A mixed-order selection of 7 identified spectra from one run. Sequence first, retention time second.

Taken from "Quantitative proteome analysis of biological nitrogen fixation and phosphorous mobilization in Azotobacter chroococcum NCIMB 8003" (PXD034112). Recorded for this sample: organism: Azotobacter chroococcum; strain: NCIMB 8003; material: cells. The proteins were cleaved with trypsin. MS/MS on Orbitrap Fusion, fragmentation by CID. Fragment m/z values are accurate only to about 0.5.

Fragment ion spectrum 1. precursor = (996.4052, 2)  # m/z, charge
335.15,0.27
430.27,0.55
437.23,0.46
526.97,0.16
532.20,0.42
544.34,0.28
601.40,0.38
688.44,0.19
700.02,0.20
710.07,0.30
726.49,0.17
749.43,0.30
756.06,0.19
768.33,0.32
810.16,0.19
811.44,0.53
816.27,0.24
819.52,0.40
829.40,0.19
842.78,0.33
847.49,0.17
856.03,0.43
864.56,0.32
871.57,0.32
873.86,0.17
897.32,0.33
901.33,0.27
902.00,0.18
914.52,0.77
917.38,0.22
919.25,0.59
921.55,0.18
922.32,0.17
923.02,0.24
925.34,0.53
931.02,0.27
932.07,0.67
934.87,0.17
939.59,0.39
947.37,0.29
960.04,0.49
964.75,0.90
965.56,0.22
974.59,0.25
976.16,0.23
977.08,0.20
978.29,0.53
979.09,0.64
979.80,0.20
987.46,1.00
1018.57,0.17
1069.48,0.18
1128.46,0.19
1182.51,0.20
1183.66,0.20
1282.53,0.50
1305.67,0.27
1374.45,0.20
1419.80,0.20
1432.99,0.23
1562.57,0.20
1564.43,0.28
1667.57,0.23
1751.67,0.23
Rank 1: M(ox)C(cam)EC(cam)LTM(ox)DGNFGNPASR (confidence 0.99)
Matched peaks:
335.15,0.27 unassigned
430.27,0.55 y4
437.23,0.46 b3
526.97,0.16 unassigned
532.20,0.42 unassigned
544.34,0.28 y5
601.40,0.38 y6
688.44,0.19 unassigned
700.02,0.20 unassigned
710.07,0.30 b5
726.49,0.17 unassigned
749.43,0.30 unassigned
756.06,0.19 unassigned
768.33,0.32 unassigned
810.16,0.19 unassigned
811.44,0.53 b6
816.27,0.24 unassigned
819.52,0.40 unassigned
829.40,0.19 unassigned
842.78,0.33 y15^2+
847.49,0.17 unassigned
856.03,0.43 unassigned
864.56,0.32 unassigned
871.57,0.32 unassigned
873.86,0.17 unassigned
897.32,0.33 unassigned
901.33,0.27 unassigned
902.00,0.18 unassigned
914.52,0.77 unassigned
917.38,0.22 unassigned
919.25,0.59 y9
921.55,0.18 unassigned
922.32,0.17 unassigned
923.02,0.24 y16^2+
925.34,0.53 unassigned
931.02,0.27 unassigned
932.07,0.67 unassigned
934.87,0.17 unassigned
939.59,0.39 unassigned
947.37,0.29 unassigned
960.04,0.49 unassigned
964.75,0.90 unassigned
965.56,0.22 unassigned
974.59,0.25 unassigned
976.16,0.23 unassigned
977.08,0.20 unassigned
978.29,0.53 unassigned
979.09,0.64 unassigned
979.80,0.20 unassigned
987.46,1.00 precursor-H2O^2+
1018.57,0.17 unassigned
1069.48,0.18 unassigned
1128.46,0.19 unassigned
1182.51,0.20 unassigned
1183.66,0.20 unassigned
1282.53,0.50 y12
1305.67,0.27 unassigned
1374.45,0.20 b11-NH3
1419.80,0.20 unassigned
1432.99,0.23 unassigned
1562.57,0.20 b13
1564.43,0.28 unassigned
1667.57,0.23 unassigned
1751.67,0.23 unassigned
Retention time: 44.6 min

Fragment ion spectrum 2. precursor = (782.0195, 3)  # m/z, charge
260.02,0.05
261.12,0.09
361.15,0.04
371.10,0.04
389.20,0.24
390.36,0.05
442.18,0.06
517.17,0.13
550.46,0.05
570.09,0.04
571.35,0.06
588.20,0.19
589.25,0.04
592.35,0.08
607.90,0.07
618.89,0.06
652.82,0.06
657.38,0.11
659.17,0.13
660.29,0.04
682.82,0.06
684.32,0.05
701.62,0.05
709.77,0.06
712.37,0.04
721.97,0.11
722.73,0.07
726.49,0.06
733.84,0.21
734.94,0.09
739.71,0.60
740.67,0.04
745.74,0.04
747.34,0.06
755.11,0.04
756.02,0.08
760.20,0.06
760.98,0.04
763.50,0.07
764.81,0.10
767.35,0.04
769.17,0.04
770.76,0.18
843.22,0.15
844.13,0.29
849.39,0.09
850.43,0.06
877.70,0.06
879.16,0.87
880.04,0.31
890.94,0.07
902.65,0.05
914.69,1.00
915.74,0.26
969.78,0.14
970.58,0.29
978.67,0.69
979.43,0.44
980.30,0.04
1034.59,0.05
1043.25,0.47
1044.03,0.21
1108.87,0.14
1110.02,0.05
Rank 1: GAMEQAANEEVDHLAWC(cam)EQR (confidence 0.99)
Matched peaks:
260.02,0.05 b3
261.12,0.09 unassigned
361.15,0.04 unassigned
371.10,0.04 b4-H2O
389.20,0.24 b4
390.36,0.05 b4 isotope
442.18,0.06 unassigned
517.17,0.13 b5
550.46,0.05 unassigned
570.09,0.04 unassigned
571.35,0.06 unassigned
588.20,0.19 b6
589.25,0.04 b6 isotope
592.35,0.08 y4
607.90,0.07 y9^2+
618.89,0.06 unassigned
652.82,0.06 unassigned
657.38,0.11 y10^2+
659.17,0.13 b7
660.29,0.04 b7 isotope
682.82,0.06 unassigned
684.32,0.05 unassigned
701.62,0.05 unassigned
709.77,0.06 unassigned
712.37,0.04 unassigned
721.97,0.11 y11^2+
722.73,0.07 unassigned
726.49,0.06 unassigned
733.84,0.21 unassigned
734.94,0.09 unassigned
739.71,0.60 unassigned
740.67,0.04 unassigned
745.74,0.04 unassigned
747.34,0.06 unassigned
755.11,0.04 unassigned
756.02,0.08 unassigned
760.20,0.06 y5-H2O
760.98,0.04 unassigned
763.50,0.07 unassigned
764.81,0.10 unassigned
767.35,0.04 unassigned
769.17,0.04 unassigned
770.76,0.18 unassigned
843.22,0.15 y13^2+
844.13,0.29 unassigned
849.39,0.09 y6
850.43,0.06 y6 isotope
877.70,0.06 unassigned
879.16,0.87 y14^2+
880.04,0.31 unassigned
890.94,0.07 unassigned
902.65,0.05 unassigned
914.69,1.00 y15^2+
915.74,0.26 unassigned
969.78,0.14 unassigned
970.58,0.29 unassigned
978.67,0.69 y16^2+
979.43,0.44 unassigned
980.30,0.04 unassigned
1034.59,0.05 unassigned
1043.25,0.47 y17^2+
1044.03,0.21 unassigned
1108.87,0.14 y18^2+
1110.02,0.05 unassigned
Retention time: 56.5 min

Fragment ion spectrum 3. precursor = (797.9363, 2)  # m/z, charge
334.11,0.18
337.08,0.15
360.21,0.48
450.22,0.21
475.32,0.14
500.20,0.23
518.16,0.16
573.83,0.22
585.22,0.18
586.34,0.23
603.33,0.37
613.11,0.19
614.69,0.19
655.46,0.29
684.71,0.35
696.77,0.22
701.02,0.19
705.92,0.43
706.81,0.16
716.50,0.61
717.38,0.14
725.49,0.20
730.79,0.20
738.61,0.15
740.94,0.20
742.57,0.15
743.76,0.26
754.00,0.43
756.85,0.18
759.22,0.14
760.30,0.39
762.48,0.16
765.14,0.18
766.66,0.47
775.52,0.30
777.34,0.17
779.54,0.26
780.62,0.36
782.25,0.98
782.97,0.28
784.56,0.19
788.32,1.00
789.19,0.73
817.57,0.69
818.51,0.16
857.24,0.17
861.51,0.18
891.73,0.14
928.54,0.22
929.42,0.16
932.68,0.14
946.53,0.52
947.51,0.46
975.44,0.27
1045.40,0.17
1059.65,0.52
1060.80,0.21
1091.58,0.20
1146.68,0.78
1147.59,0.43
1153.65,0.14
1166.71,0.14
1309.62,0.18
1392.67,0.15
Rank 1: ALTYSLETLQDRGK (confidence 0.99)
Matched peaks:
334.11,0.18 unassigned
337.08,0.15 unassigned
360.21,0.48 y3
450.22,0.21 unassigned
475.32,0.14 y4
500.20,0.23 unassigned
518.16,0.16 unassigned
573.83,0.22 y10^2+
585.22,0.18 unassigned
586.34,0.23 y5-NH3
603.33,0.37 y5
613.11,0.19 unassigned
614.69,0.19 unassigned
655.46,0.29 y11^2+
684.71,0.35 unassigned
696.77,0.22 unassigned
701.02,0.19 unassigned
705.92,0.43 y12^2+
706.81,0.16 unassigned
716.50,0.61 y6
717.38,0.14 y6 isotope
725.49,0.20 unassigned
730.79,0.20 unassigned
738.61,0.15 unassigned
740.94,0.20 unassigned
742.57,0.15 unassigned
743.76,0.26 unassigned
754.00,0.43 unassigned
756.85,0.18 unassigned
759.22,0.14 unassigned
760.30,0.39 unassigned
762.48,0.16 y13^2+
765.14,0.18 unassigned
766.66,0.47 unassigned
775.52,0.30 unassigned
777.34,0.17 unassigned
779.54,0.26 unassigned
780.62,0.36 unassigned
782.25,0.98 unassigned
782.97,0.28 unassigned
784.56,0.19 unassigned
788.32,1.00 unassigned
789.19,0.73 unassigned
817.57,0.69 y7
818.51,0.16 y7 isotope
857.24,0.17 unassigned
861.51,0.18 b8-H2O
891.73,0.14 unassigned
928.54,0.22 y8-H2O
929.42,0.16 y8-H2O isotope
932.68,0.14 unassigned
946.53,0.52 y8
947.51,0.46 unassigned
975.44,0.27 unassigned
1045.40,0.17 unassigned
1059.65,0.52 y9
1060.80,0.21 y9 isotope
1091.58,0.20 unassigned
1146.68,0.78 y10
1147.59,0.43 y10 isotope
1153.65,0.14 unassigned
1166.71,0.14 unassigned
1309.62,0.18 y11
1392.67,0.15 unassigned
Retention time: 48.2 min

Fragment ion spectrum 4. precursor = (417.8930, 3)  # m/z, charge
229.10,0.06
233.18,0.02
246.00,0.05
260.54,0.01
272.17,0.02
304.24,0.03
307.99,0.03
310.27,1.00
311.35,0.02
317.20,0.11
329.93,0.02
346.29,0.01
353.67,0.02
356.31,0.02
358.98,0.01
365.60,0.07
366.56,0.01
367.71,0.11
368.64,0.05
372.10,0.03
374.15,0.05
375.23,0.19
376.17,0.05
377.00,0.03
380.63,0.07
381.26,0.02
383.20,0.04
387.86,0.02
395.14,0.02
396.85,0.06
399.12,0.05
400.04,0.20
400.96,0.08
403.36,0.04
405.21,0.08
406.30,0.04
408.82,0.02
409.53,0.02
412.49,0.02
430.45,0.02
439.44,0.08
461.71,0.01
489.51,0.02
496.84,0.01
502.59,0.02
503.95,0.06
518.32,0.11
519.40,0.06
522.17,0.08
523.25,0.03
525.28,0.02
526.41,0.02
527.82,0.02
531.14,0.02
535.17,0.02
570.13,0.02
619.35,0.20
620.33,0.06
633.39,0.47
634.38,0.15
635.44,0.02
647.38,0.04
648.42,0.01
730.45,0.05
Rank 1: RFTLDPFEAR (confidence 0.99)
Matched peaks:
229.10,0.06 unassigned
233.18,0.02 unassigned
246.00,0.05 unassigned
260.54,0.01 unassigned
272.17,0.02 unassigned
304.24,0.03 b2
307.99,0.03 unassigned
310.27,1.00 y5^2+
311.35,0.02 unassigned
317.20,0.11 b5^2+
329.93,0.02 unassigned
346.29,0.01 unassigned
353.67,0.02 unassigned
356.31,0.02 unassigned
358.98,0.01 unassigned
365.60,0.07 unassigned
366.56,0.01 unassigned
367.71,0.11 y6^2+
368.64,0.05 unassigned
372.10,0.03 unassigned
374.15,0.05 unassigned
375.23,0.19 y3
376.17,0.05 y3 isotope
377.00,0.03 unassigned
380.63,0.07 unassigned
381.26,0.02 unassigned
383.20,0.04 unassigned
387.86,0.02 unassigned
395.14,0.02 unassigned
396.85,0.06 unassigned
399.12,0.05 unassigned
400.04,0.20 unassigned
400.96,0.08 unassigned
403.36,0.04 unassigned
405.21,0.08 b3
406.30,0.04 unassigned
408.82,0.02 unassigned
409.53,0.02 unassigned
412.49,0.02 unassigned
430.45,0.02 unassigned
439.44,0.08 b7^2+
461.71,0.01 unassigned
489.51,0.02 unassigned
496.84,0.01 unassigned
502.59,0.02 unassigned
503.95,0.06 unassigned
518.32,0.11 b4
519.40,0.06 unassigned
522.17,0.08 unassigned
523.25,0.03 unassigned
525.28,0.02 unassigned
526.41,0.02 unassigned
527.82,0.02 unassigned
531.14,0.02 unassigned
535.17,0.02 unassigned
570.13,0.02 unassigned
619.35,0.20 y5
620.33,0.06 y5 isotope
633.39,0.47 b5
634.38,0.15 b5 isotope
635.44,0.02 unassigned
647.38,0.04 unassigned
648.42,0.01 unassigned
730.45,0.05 b6
Retention time: 55.8 min

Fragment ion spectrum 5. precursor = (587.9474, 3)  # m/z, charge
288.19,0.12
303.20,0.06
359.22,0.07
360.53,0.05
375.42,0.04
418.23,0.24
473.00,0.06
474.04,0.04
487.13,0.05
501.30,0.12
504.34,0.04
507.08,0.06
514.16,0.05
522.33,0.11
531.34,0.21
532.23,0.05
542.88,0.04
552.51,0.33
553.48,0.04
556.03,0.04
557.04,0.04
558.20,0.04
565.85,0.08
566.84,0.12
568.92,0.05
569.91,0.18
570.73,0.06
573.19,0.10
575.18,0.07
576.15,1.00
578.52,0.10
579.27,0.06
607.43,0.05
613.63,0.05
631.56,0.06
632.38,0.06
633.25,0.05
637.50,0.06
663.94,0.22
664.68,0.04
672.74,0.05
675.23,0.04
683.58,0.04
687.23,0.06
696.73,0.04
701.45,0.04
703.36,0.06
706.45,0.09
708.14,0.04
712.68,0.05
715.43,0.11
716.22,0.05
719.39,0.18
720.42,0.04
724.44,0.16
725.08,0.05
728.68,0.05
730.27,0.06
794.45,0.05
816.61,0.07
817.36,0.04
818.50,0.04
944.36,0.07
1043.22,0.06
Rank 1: DAQWGEGAEVSTLDGAR (confidence 0.99)
Matched peaks:
288.19,0.12 unassigned
303.20,0.06 y3
359.22,0.07 unassigned
360.53,0.05 unassigned
375.42,0.04 unassigned
418.23,0.24 y4
473.00,0.06 unassigned
474.04,0.04 unassigned
487.13,0.05 unassigned
501.30,0.12 b4
504.34,0.04 unassigned
507.08,0.06 unassigned
514.16,0.05 unassigned
522.33,0.11 b10^2+
531.34,0.21 y5
532.23,0.05 y5 isotope
542.88,0.04 unassigned
552.51,0.33 unassigned
553.48,0.04 unassigned
556.03,0.04 unassigned
557.04,0.04 unassigned
558.20,0.04 unassigned
565.85,0.08 b11^2+
566.84,0.12 unassigned
568.92,0.05 unassigned
569.91,0.18 unassigned
570.73,0.06 unassigned
573.19,0.10 unassigned
575.18,0.07 unassigned
576.15,1.00 unassigned
578.52,0.10 unassigned
579.27,0.06 unassigned
607.43,0.05 unassigned
613.63,0.05 unassigned
631.56,0.06 unassigned
632.38,0.06 y6
633.25,0.05 unassigned
637.50,0.06 unassigned
663.94,0.22 b13-H2O^2+
664.68,0.04 unassigned
672.74,0.05 unassigned
675.23,0.04 unassigned
683.58,0.04 unassigned
687.23,0.06 b6
696.73,0.04 unassigned
701.45,0.04 unassigned
703.36,0.06 unassigned
706.45,0.09 unassigned
708.14,0.04 unassigned
712.68,0.05 unassigned
715.43,0.11 y14-H2O^2+
716.22,0.05 unassigned
719.39,0.18 y7
720.42,0.04 y7 isotope
724.44,0.16 y14^2+
725.08,0.05 unassigned
728.68,0.05 unassigned
730.27,0.06 unassigned
794.45,0.05 unassigned
816.61,0.07 unassigned
817.36,0.04 unassigned
818.50,0.04 unassigned
944.36,0.07 b9
1043.22,0.06 unassigned
Retention time: 57.6 min

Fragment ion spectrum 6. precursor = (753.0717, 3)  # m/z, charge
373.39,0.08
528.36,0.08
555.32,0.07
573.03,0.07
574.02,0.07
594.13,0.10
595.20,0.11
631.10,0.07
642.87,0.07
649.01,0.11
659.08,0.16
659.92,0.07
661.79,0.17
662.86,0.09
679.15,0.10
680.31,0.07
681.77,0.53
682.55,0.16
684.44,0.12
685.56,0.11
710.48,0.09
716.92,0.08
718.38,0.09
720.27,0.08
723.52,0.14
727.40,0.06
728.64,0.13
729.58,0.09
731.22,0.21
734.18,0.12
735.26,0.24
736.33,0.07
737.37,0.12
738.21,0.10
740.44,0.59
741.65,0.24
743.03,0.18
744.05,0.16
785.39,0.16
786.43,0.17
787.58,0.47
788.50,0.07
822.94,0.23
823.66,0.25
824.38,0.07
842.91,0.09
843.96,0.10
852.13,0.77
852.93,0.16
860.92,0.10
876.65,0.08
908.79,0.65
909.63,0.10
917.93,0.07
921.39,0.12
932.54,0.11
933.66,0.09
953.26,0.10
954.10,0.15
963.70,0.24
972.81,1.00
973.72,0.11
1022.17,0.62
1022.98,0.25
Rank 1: TLVQLEAGEFDRLPGHTFAR (confidence 0.99)
Matched peaks:
373.39,0.08 unassigned
528.36,0.08 unassigned
555.32,0.07 b5
573.03,0.07 unassigned
574.02,0.07 unassigned
594.13,0.10 unassigned
595.20,0.11 unassigned
631.10,0.07 unassigned
642.87,0.07 unassigned
649.01,0.11 unassigned
659.08,0.16 y11^2+
659.92,0.07 unassigned
661.79,0.17 unassigned
662.86,0.09 unassigned
679.15,0.10 unassigned
680.31,0.07 unassigned
681.77,0.53 y18^3+
682.55,0.16 unassigned
684.44,0.12 b6
685.56,0.11 unassigned
710.48,0.09 unassigned
716.92,0.08 unassigned
718.38,0.09 unassigned
720.27,0.08 unassigned
723.52,0.14 y12^2+
727.40,0.06 a7
728.64,0.13 unassigned
729.58,0.09 unassigned
731.22,0.21 unassigned
734.18,0.12 unassigned
735.26,0.24 unassigned
736.33,0.07 unassigned
737.37,0.12 b7-H2O or b13^2+
738.21,0.10 unassigned
740.44,0.59 unassigned
741.65,0.24 unassigned
743.03,0.18 unassigned
744.05,0.16 unassigned
785.39,0.16 y7
786.43,0.17 unassigned
787.58,0.47 y14^2+
788.50,0.07 unassigned
822.94,0.23 unassigned
823.66,0.25 unassigned
824.38,0.07 unassigned
842.91,0.09 unassigned
843.96,0.10 unassigned
852.13,0.77 y15^2+
852.93,0.16 unassigned
860.92,0.10 unassigned
876.65,0.08 unassigned
908.79,0.65 y16^2+
909.63,0.10 unassigned
917.93,0.07 unassigned
921.39,0.12 unassigned
932.54,0.11 unassigned
933.66,0.09 unassigned
953.26,0.10 unassigned
954.10,0.15 unassigned
963.70,0.24 unassigned
972.81,1.00 y17^2+
973.72,0.11 unassigned
1022.17,0.62 y18^2+
1022.98,0.25 unassigned
Retention time: 59.5 min

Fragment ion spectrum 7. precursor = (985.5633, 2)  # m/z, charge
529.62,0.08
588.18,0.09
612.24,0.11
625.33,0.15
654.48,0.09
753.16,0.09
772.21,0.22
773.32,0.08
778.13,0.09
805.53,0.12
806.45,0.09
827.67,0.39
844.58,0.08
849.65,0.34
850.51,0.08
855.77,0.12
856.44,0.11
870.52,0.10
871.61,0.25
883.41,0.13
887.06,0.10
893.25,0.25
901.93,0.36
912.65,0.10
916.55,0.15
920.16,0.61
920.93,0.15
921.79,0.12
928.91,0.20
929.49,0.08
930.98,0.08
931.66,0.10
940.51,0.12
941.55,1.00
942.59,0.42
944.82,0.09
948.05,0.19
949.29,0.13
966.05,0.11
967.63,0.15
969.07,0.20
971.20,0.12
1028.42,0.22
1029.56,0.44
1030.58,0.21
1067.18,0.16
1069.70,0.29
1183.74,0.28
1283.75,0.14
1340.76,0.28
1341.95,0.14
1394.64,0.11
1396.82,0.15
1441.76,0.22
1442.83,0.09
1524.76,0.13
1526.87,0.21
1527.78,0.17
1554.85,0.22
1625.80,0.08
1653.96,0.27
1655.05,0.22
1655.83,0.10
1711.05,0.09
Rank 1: WKEGEGTLKPSLDLVGKI (confidence 0.99)
Matched peaks:
529.62,0.08 y5
588.18,0.09 unassigned
612.24,0.11 b5-H2O
625.33,0.15 unassigned
654.48,0.09 unassigned
753.16,0.09 unassigned
772.21,0.22 unassigned
773.32,0.08 unassigned
778.13,0.09 b14^2+
805.53,0.12 unassigned
806.45,0.09 unassigned
827.67,0.39 b15^2+
844.58,0.08 y8
849.65,0.34 unassigned
850.51,0.08 unassigned
855.77,0.12 unassigned
856.44,0.11 unassigned
870.52,0.10 unassigned
871.61,0.25 unassigned
883.41,0.13 b8-H2O
887.06,0.10 unassigned
893.25,0.25 unassigned
901.93,0.36 unassigned
912.65,0.10 unassigned
916.55,0.15 unassigned
920.16,0.61 b17^2+
920.93,0.15 unassigned
921.79,0.12 unassigned
928.91,0.20 unassigned
929.49,0.08 unassigned
930.98,0.08 unassigned
931.66,0.10 unassigned
940.51,0.12 unassigned
941.55,1.00 y9
942.59,0.42 y9 isotope
944.82,0.09 unassigned
948.05,0.19 unassigned
949.29,0.13 unassigned
966.05,0.11 unassigned
967.63,0.15 unassigned
969.07,0.20 unassigned
971.20,0.12 unassigned
1028.42,0.22 unassigned
1029.56,0.44 b9
1030.58,0.21 b9 isotope
1067.18,0.16 unassigned
1069.70,0.29 y10
1183.74,0.28 unassigned
1283.75,0.14 y12
1340.76,0.28 y13
1341.95,0.14 y13 isotope
1394.64,0.11 unassigned
1396.82,0.15 unassigned
1441.76,0.22 b13
1442.83,0.09 b13 isotope
1524.76,0.13 unassigned
1526.87,0.21 y15
1527.78,0.17 y15 isotope
1554.85,0.22 b14
1625.80,0.08 a15
1653.96,0.27 b15
1655.05,0.22 b15 isotope
1655.83,0.10 unassigned
1711.05,0.09 b16
Retention time: 56.8 min